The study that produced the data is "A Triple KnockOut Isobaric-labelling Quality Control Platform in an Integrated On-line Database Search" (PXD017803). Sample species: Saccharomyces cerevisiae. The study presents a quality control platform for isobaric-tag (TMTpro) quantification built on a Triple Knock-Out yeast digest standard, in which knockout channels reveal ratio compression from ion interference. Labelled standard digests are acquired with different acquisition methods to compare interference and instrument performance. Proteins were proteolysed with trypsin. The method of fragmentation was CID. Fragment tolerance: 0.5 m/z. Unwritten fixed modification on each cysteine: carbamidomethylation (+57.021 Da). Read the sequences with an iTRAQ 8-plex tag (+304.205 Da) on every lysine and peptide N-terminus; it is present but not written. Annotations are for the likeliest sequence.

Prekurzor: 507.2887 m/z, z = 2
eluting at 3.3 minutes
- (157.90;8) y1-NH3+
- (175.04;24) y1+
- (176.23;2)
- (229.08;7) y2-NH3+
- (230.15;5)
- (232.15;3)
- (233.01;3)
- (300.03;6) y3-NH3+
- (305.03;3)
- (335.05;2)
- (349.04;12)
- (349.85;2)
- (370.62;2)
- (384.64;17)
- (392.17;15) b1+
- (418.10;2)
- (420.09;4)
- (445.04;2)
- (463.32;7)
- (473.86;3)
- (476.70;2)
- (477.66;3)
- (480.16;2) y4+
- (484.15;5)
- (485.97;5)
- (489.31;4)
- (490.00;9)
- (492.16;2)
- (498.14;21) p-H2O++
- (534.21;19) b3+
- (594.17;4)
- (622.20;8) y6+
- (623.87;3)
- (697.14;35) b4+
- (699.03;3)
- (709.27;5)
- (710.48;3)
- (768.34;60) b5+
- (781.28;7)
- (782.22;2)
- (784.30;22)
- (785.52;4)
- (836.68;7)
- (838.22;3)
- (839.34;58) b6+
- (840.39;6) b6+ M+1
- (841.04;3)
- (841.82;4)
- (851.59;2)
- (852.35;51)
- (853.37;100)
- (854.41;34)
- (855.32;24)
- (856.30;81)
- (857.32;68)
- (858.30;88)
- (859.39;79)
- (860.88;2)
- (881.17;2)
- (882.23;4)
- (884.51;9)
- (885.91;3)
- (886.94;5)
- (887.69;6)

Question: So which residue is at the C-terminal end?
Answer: That is arginine (R).

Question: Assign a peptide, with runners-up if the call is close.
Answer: SAAYAAR, very strong, 99%

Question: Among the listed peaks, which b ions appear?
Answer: b1, b3, b4, b5 and b6.

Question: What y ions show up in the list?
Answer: y1, y4 and y6.

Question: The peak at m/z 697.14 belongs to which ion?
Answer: The peak at m/z 697.14 comes from b4+, that is, the first 4 residues (SAAY), charge 1+.

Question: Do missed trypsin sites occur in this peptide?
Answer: No, none.